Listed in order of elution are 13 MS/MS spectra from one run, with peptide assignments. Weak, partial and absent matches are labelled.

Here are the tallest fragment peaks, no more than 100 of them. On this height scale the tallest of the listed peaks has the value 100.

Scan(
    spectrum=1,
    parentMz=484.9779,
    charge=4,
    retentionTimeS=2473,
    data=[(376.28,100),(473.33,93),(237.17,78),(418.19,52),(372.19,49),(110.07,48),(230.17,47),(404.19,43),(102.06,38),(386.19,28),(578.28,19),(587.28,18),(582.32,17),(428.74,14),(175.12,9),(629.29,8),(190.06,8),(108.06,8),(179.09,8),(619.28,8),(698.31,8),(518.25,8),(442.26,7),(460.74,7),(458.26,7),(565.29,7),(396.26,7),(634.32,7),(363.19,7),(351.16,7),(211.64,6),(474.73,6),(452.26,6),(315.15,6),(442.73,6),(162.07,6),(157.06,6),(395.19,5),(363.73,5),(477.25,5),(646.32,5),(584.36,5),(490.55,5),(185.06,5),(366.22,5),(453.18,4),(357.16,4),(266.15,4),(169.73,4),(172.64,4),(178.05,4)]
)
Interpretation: (tmt)-M(ox)HDS(ph)HLSSDEPK(tmt) (confidence 98%)
Molecular formula: C72[13C]8H128N19[15N]2O30PS
Cleavages seen: 3 of 11
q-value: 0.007
Species: Mus musculus
Interpreted peaks: 102.06 [imm E], 110.07 [imm H], 230.17 [tag ion], 237.17 [y2(2+)], 315.15 [b3(2+)], 376.28 [y1], 418.19 [b5-H3PO4(2+)], 473.33 [y2], 474.73 [b6-H3PO4(2+)], 518.25 [b7-H3PO4(2+)], 565.29 [b3-CH4SO], 584.36 [y3-H2O], 619.28 [b9-H3PO4(2+)], 629.29 [b3], 698.31 [b4-H3PO4]

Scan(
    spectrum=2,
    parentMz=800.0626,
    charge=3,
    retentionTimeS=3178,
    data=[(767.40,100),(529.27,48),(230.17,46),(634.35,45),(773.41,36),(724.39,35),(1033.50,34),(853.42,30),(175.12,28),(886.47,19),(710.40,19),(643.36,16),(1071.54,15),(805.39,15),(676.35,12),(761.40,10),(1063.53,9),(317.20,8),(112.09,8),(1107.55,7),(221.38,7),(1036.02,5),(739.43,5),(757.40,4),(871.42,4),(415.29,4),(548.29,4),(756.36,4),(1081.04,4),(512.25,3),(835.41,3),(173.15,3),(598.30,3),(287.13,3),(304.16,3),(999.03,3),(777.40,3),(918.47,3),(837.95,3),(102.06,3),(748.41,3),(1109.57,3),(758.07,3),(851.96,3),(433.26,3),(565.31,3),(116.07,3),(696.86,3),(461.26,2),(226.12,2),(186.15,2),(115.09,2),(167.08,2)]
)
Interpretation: (tmt)-SGSSQELDGK(tmt)PSAS(ph)PQER (confidence 98%)
Molecular formula: C90[13C]8H163N26[15N]2O39P
Cleavages seen: 12 of 17
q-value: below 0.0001
Species: Mus musculus
Interpreted peaks: 102.06 [imm E], 112.09 [imm R-NH3], 175.12 [y1], 226.12 [int PQ], 230.17 [tag ion], 287.13 [y2-NH3], 304.16 [y2], 317.20 [b1], 415.29 [int GK(tmt)], 433.26 [a3], 461.26 [b3], 512.25 [y4-NH3], 529.27 [y4], 548.29 [b4], 598.30 [y5-H3PO4], 634.35 [y10-H3PO4(2+)], 676.35 [b5], 724.39 [b10(2+)], 748.41 [y12-H3PO4(2+)], 756.36 [y7-H3PO4], 767.40 [p-H3PO4(3+)], 777.40 [a6], 805.39 [b6], 851.96 [b13(2+)], 853.42 [y8-H3PO4], 886.47 [b14-H3PO4(2+)], 918.47 [b7], 999.03 [b16-H3PO4(2+)], 1033.50 [b8], 1063.53 [b17-H3PO4(2+)]

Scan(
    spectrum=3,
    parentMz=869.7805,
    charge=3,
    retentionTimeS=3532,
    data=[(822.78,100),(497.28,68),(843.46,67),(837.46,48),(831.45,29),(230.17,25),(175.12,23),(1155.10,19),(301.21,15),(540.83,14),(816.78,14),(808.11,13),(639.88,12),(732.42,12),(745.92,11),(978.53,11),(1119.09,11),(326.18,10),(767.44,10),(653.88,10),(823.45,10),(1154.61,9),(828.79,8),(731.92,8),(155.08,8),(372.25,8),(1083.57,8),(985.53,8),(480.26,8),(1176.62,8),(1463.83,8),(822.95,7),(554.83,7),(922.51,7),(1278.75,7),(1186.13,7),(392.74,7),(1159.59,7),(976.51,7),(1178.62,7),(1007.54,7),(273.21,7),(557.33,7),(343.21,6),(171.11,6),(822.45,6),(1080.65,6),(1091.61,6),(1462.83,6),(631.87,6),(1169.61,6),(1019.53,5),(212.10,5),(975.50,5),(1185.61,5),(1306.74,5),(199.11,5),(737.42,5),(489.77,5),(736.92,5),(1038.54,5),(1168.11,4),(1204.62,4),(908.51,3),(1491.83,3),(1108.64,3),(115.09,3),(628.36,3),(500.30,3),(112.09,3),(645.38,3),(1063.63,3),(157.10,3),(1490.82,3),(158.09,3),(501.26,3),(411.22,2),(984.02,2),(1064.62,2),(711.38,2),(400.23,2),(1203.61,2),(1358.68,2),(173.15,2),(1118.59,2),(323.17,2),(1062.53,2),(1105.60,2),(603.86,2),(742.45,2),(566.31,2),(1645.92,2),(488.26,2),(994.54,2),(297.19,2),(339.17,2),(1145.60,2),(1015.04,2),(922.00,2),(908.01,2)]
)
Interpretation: (tmt)-AAQGARPGGLPTPSPGPTTS(ph)PGPAR (confidence 90%)
Molecular formula: C106[13C]4H181N33[15N]O37P
Cleavages seen: 15 of 24
Species: Mus musculus
Interpreted peaks: 112.09 [imm R-NH3], 158.09 [y1-NH3], 175.12 [y1], 212.10 [int PGG], 230.17 [tag ion], 273.21 [a1], 301.21 [b1], 323.17 [int PGPA], 326.18 [y3-NH3], 339.17 [int PSPG], 343.21 [y3], 372.25 [b2], 392.74 [b6(2+)], 400.23 [y4], 480.26 [y5-NH3], 489.77 [b9-NH3(2+)], 497.28 [y5], 500.30 [b3], 554.83 [b10(2+)], 557.33 [b4], 566.31 [y6-H3PO4], 628.36 [b5], 653.88 [b12(2+)], 736.92 [b14-H2O(2+)], 737.42 [b14-H2O(2+) 13C], 745.92 [b14(2+)], 767.44 [b6-NH3], 822.95 [b16(2+)], 823.45 [b16(2+) 13C], 922.00 [b18(2+)], 978.53 [b9-NH3], 1019.53 [y11-H3PO4], 1080.65 [a10], 1091.61 [b10-NH3], 1108.64 [b10], 1203.61 [y13-H3PO4], 1278.75 [a12], 1306.74 [b12], 1462.83 [a14], 1463.83 [a14 13C], 1490.82 [b14], 1491.83 [b14 13C]

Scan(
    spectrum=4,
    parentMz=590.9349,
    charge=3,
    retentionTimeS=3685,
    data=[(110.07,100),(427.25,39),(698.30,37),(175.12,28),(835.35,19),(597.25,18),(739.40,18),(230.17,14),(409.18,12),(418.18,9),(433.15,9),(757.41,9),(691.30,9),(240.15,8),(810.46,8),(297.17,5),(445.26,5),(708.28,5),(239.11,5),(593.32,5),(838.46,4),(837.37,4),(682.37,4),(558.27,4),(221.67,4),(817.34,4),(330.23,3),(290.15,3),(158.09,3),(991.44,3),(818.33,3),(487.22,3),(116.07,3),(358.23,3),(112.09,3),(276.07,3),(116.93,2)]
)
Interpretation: (tmt)-QS(ph)PSAGVHTFC(cam)DR (confidence 80%); else (tmt)-QSPS(ph)AGVHTFC(cam)DR (confidence 15%)
The fragments leave the site open.
Species: Mus musculus
Interpreted peaks, assuming the first: 110.07 [imm H], 112.09 [imm R-NH3], 158.09 [y1-NH3], 175.12 [y1], 230.17 [tag ion], 239.11 [int HT], 276.07 [int C(cam)D], 290.15 [y2], 330.23 [a1], 358.23 [b1], 409.18 [y6-H2O(2+)], 418.18 [y6(2+)], 427.25 [b2-H3PO4], 433.15 [y3-NH3], 487.22 [y8-H2O(2+)], 558.27 [p-H3PO4(3+)], 597.25 [y4], 682.37 [b5-H3PO4], 691.30 [b4-H2O], 698.30 [y5], 739.40 [b6-H3PO4], 817.34 [y6-H2O], 818.33 [y6-NH3], 835.35 [y6], 837.37 [b6], 838.46 [b7-H3PO4], 991.44 [y8]

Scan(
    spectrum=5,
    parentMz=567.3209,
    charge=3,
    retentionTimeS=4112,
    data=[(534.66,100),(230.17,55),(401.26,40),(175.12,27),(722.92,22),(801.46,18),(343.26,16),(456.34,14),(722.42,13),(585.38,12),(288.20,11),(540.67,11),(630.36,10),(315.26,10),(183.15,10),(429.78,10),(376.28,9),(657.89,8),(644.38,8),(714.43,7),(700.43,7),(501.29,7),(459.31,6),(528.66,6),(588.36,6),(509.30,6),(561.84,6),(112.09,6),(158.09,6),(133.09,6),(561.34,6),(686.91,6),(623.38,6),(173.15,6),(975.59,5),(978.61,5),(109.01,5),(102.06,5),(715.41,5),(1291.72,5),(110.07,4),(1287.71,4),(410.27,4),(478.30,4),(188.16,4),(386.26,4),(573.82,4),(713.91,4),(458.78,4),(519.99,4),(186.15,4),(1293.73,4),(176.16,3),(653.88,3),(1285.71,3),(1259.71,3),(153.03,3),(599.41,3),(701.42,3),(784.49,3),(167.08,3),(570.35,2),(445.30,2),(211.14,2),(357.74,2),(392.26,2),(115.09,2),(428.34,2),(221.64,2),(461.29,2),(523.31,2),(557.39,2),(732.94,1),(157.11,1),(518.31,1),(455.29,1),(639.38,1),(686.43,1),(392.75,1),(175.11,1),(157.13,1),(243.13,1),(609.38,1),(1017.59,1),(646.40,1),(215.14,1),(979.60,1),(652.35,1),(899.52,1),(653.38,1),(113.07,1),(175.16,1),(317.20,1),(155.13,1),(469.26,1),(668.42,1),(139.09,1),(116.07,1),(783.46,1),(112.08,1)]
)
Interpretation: (tmt)-LIETDSK(tmt)S(ph)LR (confidence 98%)
Molecular formula: C65[13C]8H129N16[15N]2O25P
Cleavages seen: 8 of 9
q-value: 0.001
Species: Mus musculus
Interpreted peaks: 102.06 [imm E], 112.09 [imm R-NH3], 157.11 [y1-H2O], 158.09 [y1-NH3], 175.12 [y1], 215.14 [int IE-CO], 230.17 [tag ion], 243.13 [int IE], 288.20 [y2], 315.26 [a1], 343.26 [b1], 357.74 [y4-H3PO4(2+)], 401.26 [y5-H3PO4(2+)], 428.34 [a2], 445.30 [int SK(tmt)], 456.34 [b2], 458.78 [y6-H3PO4(2+)], 509.30 [y7-H3PO4(2+)], 534.66 [p-H3PO4(3+)], 557.39 [a3], 573.82 [y8-H3PO4(2+)], 585.38 [b3], 623.38 [b7(2+)], 630.36 [y9-H3PO4(2+)], 657.89 [b8-H3PO4(2+)], 668.42 [b4-H2O], 686.43 [b4], 714.43 [b9-H3PO4(2+)], 801.46 [b5], 1017.59 [y7-H3PO4], 1259.71 [y9-H3PO4]

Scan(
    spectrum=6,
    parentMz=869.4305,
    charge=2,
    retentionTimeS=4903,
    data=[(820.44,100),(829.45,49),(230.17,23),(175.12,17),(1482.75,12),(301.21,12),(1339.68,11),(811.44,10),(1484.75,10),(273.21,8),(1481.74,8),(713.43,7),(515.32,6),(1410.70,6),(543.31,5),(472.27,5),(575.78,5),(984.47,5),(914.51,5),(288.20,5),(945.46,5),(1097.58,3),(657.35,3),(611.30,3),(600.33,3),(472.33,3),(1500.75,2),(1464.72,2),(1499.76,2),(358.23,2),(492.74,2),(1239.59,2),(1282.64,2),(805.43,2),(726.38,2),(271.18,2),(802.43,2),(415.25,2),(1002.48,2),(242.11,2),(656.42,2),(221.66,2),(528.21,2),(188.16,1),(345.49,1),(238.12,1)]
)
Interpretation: (tmt)-AGGGAGGS(ph)GGSGPSAILR (confidence 95%)
Molecular formula: C65[13C]4H118N22[15N]O27P
Cleavages seen: 13 of 17
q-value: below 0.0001
Species: Mus musculus
Interpreted peaks: 175.12 [y1], 230.17 [tag ion], 242.11 [int SGP], 271.18 [y2-NH3], 273.21 [a1], 288.20 [y2], 301.21 [b1], 358.23 [b2], 415.25 [b3], 472.27 [b4], 472.33 [y4], 515.32 [a5], 543.31 [b5], 600.33 [b6], 656.42 [y6], 657.35 [b7], 713.43 [y7], 726.38 [b8-H3PO4], 820.44 [p-H3PO4(2+)], 914.51 [y10], 984.47 [b12-H3PO4], 1097.58 [y13-H3PO4], 1239.59 [b15-H3PO4], 1339.68 [y17-H3PO4]

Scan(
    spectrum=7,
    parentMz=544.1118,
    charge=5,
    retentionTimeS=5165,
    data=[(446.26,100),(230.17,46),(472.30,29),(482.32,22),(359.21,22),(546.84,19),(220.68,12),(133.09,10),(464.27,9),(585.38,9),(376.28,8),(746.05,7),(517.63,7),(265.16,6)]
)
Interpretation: (tmt)-ELITTK(tmt)DTS(ph)PEK(tmt)TEK(tmt) (confidence 50%); else (tmt)-ELIT(ph)TK(tmt)DTSPEK(tmt)TEK(tmt) (confidence 10%); else (tmt)-ELITTK(tmt)DT(ph)SPEK(tmt)TEK(tmt) (confidence 10%); else (tmt)-ELITT(ph)K(tmt)DTSPEK(tmt)TEK(tmt) (confidence 10%)
The fragments leave the site open.
Species: Mus musculus
Interpreted peaks, assuming the first: 230.17 [tag ion], 359.21 [b1], 376.28 [y1], 472.30 [b2], 482.32 [y4(2+)], 546.84 [y5(2+)], 585.38 [b3]

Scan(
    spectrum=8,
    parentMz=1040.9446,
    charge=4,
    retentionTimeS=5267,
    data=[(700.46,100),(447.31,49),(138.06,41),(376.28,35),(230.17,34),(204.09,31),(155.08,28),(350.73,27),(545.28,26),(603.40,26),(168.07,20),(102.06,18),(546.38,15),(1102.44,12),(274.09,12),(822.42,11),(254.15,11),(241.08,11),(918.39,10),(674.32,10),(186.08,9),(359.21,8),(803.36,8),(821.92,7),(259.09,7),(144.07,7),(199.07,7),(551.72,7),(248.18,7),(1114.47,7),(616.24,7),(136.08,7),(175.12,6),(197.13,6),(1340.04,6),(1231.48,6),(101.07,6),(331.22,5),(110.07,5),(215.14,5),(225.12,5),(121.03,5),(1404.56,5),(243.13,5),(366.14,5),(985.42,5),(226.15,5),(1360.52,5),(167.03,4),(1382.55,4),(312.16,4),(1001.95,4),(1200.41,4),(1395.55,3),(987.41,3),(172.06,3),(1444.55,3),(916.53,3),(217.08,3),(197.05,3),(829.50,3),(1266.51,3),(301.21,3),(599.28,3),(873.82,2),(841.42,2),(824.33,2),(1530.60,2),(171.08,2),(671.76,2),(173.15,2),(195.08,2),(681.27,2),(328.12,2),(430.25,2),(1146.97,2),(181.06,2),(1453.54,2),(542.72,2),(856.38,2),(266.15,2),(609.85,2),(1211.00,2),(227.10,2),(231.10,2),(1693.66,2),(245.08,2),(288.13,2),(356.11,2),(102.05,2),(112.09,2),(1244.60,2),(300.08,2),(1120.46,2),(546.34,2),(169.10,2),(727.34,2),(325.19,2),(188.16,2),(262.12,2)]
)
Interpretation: (tmt)-EADEEDS(ph)DEETS(ph)YPERSEQEEELESEPGVAK(tmt) (confidence 25%); else (tmt)-EADEEDS(ph)DEETSYPERS(ph)EQEEELESEPGVAK(tmt) (confidence 25%); else (tmt)-EADEEDS(ph)DEETSY(ph)PERSEQEEELESEPGVAK(tmt) (confidence 25%); else (tmt)-EADEEDS(ph)DEET(ph)SYPERSEQEEELESEPGVAK(tmt) (confidence 15%)
The fragments leave the site open.
Species: Mus musculus
Interpreted peaks, assuming the first: 101.07 [imm Q], 102.06 [imm E], 112.09 [imm R-NH3], 136.08 [imm Y], 155.08 [int PG], 199.07 [int SE-H2O], 215.14 [int EL-CO], 217.08 [int SE], 225.12 [int EL-H2O], 227.10 [int PE], 230.17 [tag ion], 231.10 [int ET], 241.08 [int EE-H2O], 243.13 [int EL], 245.08 [int DE], 254.15 [int PGV], 259.09 [int EE], 325.19 [int PGVA], 331.22 [a1], 350.73 [y5(2+)], 359.21 [b1], 376.28 [y1], 430.25 [b2], 447.31 [y2], 545.28 [b3], 546.38 [y3], 599.28 [int PERSE], 603.40 [y4], 674.32 [b4], 700.46 [y5], 727.34 [int PERSEQ], 803.36 [b5], 829.50 [y6], 916.53 [y7], 918.39 [b6], 987.41 [b7-H3PO4], 1102.44 [b8-H3PO4], 1200.41 [b8], 1231.48 [b9-H3PO4], 1360.52 [b10-H3PO4]

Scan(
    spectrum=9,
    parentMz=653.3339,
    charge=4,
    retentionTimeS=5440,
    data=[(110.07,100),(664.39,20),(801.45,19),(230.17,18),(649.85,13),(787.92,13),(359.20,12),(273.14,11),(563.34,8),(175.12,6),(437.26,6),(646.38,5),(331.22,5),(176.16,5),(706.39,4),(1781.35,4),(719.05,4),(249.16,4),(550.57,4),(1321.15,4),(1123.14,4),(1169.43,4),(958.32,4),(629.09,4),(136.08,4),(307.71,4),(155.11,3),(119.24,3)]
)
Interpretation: (tmt)-FSVTHHYLVQES(ph)PDK(tmt)ER (confidence 99%)
Molecular formula: C108[13C]8H179N28[15N]2O36P
Cleavages seen: 6 of 16
Species: Mus musculus
Interpreted peaks: 110.07 [imm H], 136.08 [imm Y], 175.12 [y1], 230.17 [tag ion], 331.22 [y3(2+)], 437.26 [y5(2+)], 563.34 [b3], 646.38 [b4-H2O], 649.85 [y9-H3PO4(2+)], 664.39 [b4], 706.39 [y10-H3PO4(2+)], 787.92 [y11-H3PO4(2+)], 801.45 [b5]

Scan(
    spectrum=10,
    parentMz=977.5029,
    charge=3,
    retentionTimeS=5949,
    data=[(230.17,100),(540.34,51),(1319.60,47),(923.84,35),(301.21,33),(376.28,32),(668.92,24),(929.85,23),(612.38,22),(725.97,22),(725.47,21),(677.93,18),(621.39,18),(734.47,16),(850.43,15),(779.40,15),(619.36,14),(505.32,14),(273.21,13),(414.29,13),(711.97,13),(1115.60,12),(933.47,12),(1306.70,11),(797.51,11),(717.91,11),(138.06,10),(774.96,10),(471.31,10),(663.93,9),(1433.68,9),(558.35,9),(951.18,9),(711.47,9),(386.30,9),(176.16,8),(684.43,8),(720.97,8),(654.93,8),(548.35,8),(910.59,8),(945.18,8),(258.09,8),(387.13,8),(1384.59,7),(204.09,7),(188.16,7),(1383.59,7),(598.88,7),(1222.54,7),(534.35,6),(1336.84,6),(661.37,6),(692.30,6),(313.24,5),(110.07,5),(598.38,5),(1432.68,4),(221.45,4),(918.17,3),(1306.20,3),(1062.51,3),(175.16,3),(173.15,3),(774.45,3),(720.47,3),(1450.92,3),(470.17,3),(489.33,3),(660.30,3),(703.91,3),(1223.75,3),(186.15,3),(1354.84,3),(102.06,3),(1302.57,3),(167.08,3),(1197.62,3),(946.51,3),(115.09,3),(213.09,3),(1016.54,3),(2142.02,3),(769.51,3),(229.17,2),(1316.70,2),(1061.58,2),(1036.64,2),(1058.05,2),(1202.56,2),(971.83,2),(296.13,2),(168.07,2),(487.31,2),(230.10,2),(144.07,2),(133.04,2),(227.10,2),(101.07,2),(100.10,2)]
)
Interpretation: (tmt)-ALGSPT(ph)K(tmt)QLLPC(cam)EM(ox)AC(cam)NEK(tmt) (confidence 55%); else (tmt)-ALGS(ph)PTK(tmt)QLLPC(cam)EM(ox)AC(cam)NEK(tmt) (confidence 40%)
The fragments leave the site open.
Species: Mus musculus
Interpreted peaks, assuming the first: 101.07 [imm Q], 102.06 [imm E], 133.04 [imm C(cam)], 230.17 [tag ion], 273.21 [a1], 301.21 [b1], 376.28 [y1], 386.30 [a2], 387.13 [int PC(cam)E], 414.29 [b2], 471.31 [b3], 487.31 [y2-H2O], 505.32 [y2], 540.34 [b4-H2O], 548.35 [b7-H3PO4(2+)], 558.35 [b4], 612.38 [b8-H3PO4(2+)], 619.36 [y3], 660.30 [y9-CH4SO(2+)], 661.37 [b8(2+)], 668.92 [b9-H3PO4(2+)], 692.30 [y9(2+)], 717.91 [b9(2+)], 725.47 [b10-H3PO4(2+)], 725.97 [b10-H3PO4(2+) 13C], 774.45 [b10(2+)], 779.40 [y4], 850.43 [y5], 933.47 [y6-CH4SO], 971.83 [p-NH3(3+)], 1062.51 [y7-CH4SO], 1222.54 [y8-CH4SO], 1223.75 [b8-H3PO4], 1319.60 [y9-CH4SO], 1336.84 [b9-H3PO4], 1383.59 [y9], 1384.59 [y9 13C], 1432.68 [y10-CH4SO]

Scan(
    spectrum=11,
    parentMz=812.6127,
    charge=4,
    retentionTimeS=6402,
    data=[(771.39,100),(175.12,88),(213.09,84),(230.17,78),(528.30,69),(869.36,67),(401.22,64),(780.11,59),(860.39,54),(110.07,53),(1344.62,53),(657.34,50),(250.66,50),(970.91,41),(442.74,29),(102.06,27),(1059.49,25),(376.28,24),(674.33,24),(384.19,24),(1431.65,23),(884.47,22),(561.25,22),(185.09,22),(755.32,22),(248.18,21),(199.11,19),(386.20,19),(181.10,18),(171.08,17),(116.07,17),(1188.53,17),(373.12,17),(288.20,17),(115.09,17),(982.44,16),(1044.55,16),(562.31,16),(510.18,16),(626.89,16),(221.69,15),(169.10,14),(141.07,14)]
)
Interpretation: (tmt)-SAS(ph)AENIPDLPC(cam)DHSGVEGAAGELC(cam)PER (confidence 70%); else (tmt)-S(ph)ASAENIPDLPC(cam)DHSGVEGAAGELC(cam)PER (confidence 30%)
The fragments leave the site open.
Species: Mus musculus
Interpreted peaks, assuming the first: 102.06 [imm E], 110.07 [imm H], 175.12 [y1], 185.09 [int PD-CO], 213.09 [int PD], 230.17 [tag ion], 373.12 [int PC(cam)D], 384.19 [y3-NH3], 401.22 [y3], 510.18 [int PC(cam)DH], 528.30 [b4-H3PO4], 561.25 [y4], 657.34 [b5-H3PO4], 674.33 [y5], 755.32 [b5], 771.39 [b6-H3PO4], 860.39 [y7], 869.36 [b6], 884.47 [b7-H3PO4], 970.91 [y18(2+)], 982.44 [b7], 1059.49 [y10], 1188.53 [y11], 1344.62 [y13], 1431.65 [y14]

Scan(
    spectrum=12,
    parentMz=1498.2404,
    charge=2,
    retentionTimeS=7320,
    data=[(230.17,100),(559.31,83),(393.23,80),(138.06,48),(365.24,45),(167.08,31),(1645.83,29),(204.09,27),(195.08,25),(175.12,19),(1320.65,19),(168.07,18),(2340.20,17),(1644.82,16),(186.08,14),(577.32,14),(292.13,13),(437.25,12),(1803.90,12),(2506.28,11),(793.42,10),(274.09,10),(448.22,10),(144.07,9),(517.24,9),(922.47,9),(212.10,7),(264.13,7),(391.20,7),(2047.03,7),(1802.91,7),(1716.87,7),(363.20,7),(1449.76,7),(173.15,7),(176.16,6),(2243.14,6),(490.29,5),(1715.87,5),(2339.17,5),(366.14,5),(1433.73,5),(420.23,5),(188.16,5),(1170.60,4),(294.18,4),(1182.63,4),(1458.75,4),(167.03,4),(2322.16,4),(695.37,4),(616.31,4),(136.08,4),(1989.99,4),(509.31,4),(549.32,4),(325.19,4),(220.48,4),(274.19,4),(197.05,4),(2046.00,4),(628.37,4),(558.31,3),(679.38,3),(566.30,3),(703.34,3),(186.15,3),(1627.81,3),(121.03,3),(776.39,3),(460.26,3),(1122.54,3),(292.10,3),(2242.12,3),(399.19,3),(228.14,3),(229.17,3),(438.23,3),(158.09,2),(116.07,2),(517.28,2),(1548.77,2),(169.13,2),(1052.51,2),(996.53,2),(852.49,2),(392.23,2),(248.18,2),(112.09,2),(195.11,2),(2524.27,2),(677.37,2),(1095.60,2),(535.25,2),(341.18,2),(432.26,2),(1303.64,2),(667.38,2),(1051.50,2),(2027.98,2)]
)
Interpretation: (tmt)-YPS(ph)PPVGSVSAPNLPTAEENLEYVR (confidence 98%)
Molecular formula: C128[13C]4H205N31[15N]O45P
Cleavages seen: 18 of 24
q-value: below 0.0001
Species: Mus musculus
Interpreted peaks: 112.09 [imm R-NH3], 136.08 [imm Y], 158.09 [y1-NH3], 175.12 [y1], 230.17 [tag ion], 274.19 [y2], 294.18 [int PPV], 325.19 [int PNL], 341.18 [int PVGS], 365.24 [a1], 393.23 [b1], 399.19 [int PTAE], 420.23 [y3-NH3], 437.25 [y3], 438.23 [int PPVGS], 490.29 [b2], 559.31 [b3-H3PO4], 566.30 [y4], 679.38 [y5], 776.39 [y6-NH3], 793.42 [y6], 852.49 [b6-H3PO4], 922.47 [y7], 996.53 [b8-H3PO4], 1051.50 [y8], 1052.51 [y8 13C], 1095.60 [b9-H3PO4], 1122.54 [y9], 1182.63 [b10-H3PO4], 1320.65 [y11], 1433.73 [y12], 1627.81 [y14-NH3], 1644.82 [y14], 1645.83 [y14 13C], 1715.87 [y15], 1716.87 [y15 13C], 1802.91 [y16], 1803.90 [y16 13C], 2242.12 [y21], 2243.14 [y21 13C], 2322.16 [y22-NH3], 2339.17 [y22]

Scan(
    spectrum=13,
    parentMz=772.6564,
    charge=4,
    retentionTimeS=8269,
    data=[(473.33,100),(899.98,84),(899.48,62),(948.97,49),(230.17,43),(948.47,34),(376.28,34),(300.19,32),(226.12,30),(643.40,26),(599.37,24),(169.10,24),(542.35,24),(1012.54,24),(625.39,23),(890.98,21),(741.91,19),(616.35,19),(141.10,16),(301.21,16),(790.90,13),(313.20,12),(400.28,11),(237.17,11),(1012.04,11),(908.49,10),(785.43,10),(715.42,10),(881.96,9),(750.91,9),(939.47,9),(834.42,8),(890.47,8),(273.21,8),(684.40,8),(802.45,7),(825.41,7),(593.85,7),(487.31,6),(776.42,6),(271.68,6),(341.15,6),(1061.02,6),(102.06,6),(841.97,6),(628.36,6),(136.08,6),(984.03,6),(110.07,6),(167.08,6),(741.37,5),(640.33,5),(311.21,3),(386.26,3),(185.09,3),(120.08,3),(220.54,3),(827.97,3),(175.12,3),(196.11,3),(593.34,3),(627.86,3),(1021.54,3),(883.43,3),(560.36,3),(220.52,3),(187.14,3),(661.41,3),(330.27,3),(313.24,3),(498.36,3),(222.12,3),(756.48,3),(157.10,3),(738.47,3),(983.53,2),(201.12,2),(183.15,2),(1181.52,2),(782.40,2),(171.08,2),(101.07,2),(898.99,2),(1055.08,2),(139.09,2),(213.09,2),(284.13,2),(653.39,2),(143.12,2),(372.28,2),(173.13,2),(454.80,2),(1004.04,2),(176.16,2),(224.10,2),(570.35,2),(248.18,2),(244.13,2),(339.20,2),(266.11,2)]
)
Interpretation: (tmt)-AVSEVSINRS(ph)LDSLDPAGLLTS(ph)PK(tmt) (confidence 95%)
Molecular formula: C122[13C]8H223N31[15N]2O48P2
Cleavages seen: 15 of 23
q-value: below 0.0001
Species: Mus musculus
Interpreted peaks: 102.06 [imm E], 141.10 [int PA-CO], 169.10 [int PA], 173.13 [int SI-CO], 185.09 [int DP-CO], 201.12 [int SI], 213.09 [int DP], 226.12 [int PAG], 230.17 [tag ion], 237.17 [y2(2+)], 271.68 [y3-H3PO4(2+)], 273.21 [a1], 284.13 [int DPA], 300.19 [int VSI], 301.21 [b1], 339.20 [int PAGL], 341.15 [int DPAG], 372.28 [a2], 376.28 [y1], 400.28 [b2], 473.33 [y2], 487.31 [b3], 542.35 [y3-H3PO4], 593.34 [b9(2+)], 616.35 [b4], 627.86 [b10-H3PO4(2+)], 640.33 [y3], 643.40 [y4-H3PO4], 684.40 [b11-H3PO4(2+)], 715.42 [b5], 741.37 [y4], 741.91 [b12-H3PO4(2+)], 756.48 [y5-H3PO4], 785.43 [b13-H3PO4(2+)], 790.90 [b12(2+)], 802.45 [b6], 825.41 [b13-H2O(2+)], 834.42 [b13(2+)], 841.97 [b14-H3PO4(2+)], 881.96 [b14-H2O(2+)], 899.48 [b15-H3PO4(2+)], 899.98 [b15-H3PO4(2+) 13C], 939.47 [b15-H2O(2+)], 948.47 [b15(2+)], 948.97 [b15(2+) 13C], 983.53 [b17-H3PO4(2+)], 984.03 [b17-H3PO4(2+) 13C], 1012.04 [b18-H3PO4(2+)], 1012.54 [b18-H3PO4(2+) 13C], 1061.02 [b18(2+)]

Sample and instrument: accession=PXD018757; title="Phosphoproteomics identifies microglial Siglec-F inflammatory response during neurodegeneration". The sample under study is from Mus musculus. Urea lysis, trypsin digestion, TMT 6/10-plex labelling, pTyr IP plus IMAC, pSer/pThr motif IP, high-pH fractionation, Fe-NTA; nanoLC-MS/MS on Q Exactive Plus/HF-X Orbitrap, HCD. Conditions of this sample: method: TMT labelled, phosphopeptide enrichment, LC-MS/MS. Digestion of the proteins employed trypsin. MS2 fragmentation method: HCD.